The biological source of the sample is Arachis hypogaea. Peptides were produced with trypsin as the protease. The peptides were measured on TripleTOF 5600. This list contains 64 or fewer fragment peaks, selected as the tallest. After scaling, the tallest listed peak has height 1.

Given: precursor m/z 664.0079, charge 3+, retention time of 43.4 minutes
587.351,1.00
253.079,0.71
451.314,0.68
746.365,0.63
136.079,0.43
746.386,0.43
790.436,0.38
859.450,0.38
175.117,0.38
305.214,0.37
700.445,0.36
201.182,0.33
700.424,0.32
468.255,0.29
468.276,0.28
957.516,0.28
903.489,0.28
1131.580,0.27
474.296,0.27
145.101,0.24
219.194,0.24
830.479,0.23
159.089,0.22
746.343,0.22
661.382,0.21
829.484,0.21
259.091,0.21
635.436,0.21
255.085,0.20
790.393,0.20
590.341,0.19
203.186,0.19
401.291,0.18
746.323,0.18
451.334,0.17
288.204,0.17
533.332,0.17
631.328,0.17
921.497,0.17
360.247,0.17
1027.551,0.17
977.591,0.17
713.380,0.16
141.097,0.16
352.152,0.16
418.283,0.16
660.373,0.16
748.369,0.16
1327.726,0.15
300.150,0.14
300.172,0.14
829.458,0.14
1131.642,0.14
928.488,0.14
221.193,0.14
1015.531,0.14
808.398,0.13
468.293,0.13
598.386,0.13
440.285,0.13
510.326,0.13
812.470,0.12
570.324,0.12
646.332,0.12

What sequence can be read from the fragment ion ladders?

Neutral precursor mass: 1989.002 Da, from m/z 664.0079 at charge 3+.

The y series is read from the C-terminus and starts from water plus a proton (19.018):
y1 175.117: +156.099 = R
y2 288.204: +113.087 = L/I
y3 401.291: +113.087 = L/I
y? 587.351: +186.060 = a gap, perhaps W, or A + D, or E + G
y? 700.445: +113.094 = L/I
y? 829.484: +129.039 = E
Whole peptide (MH+) minus the last y ion: 1160.53 = a stretch that the mass alone does not identify

The b-ion series, read from the N-terminus, with a start of 1.007 (one proton):
b1 468.276: +467.269 = Y with the terminal +304.21
b2 631.328: +163.052 = Y
b3 746.365: +115.037 = D
b4 859.450: +113.085 = L/I

The complement of y 829.484 lies 302.08 from b 859.450: a stretch that the mass alone does not identify

Partial sequence: (+304.21)-YYDL{302.08}EL{186.060}LLR. L = Leu or Ile.

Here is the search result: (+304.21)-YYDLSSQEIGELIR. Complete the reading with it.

- SSQ: calculated 302.123, observed 302.08
- GE: calculated 186.064, observed 186.060
The whole peptide comes to 1989.036 Da, against 1989.002 measured.

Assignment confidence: 99%
Assignments:
mz,ion
587.351,y5
746.365,b3
136.079,Y immonium
859.450,b4
175.117,y1
305.214,tag ion
700.445,y6
468.276,b1
1131.580,y10
829.484,y7
401.291,y3
288.204,y2
631.328,b2
1027.551,y9-NH3
928.488,b5-H2O
440.285,a1
570.324,y5-NH3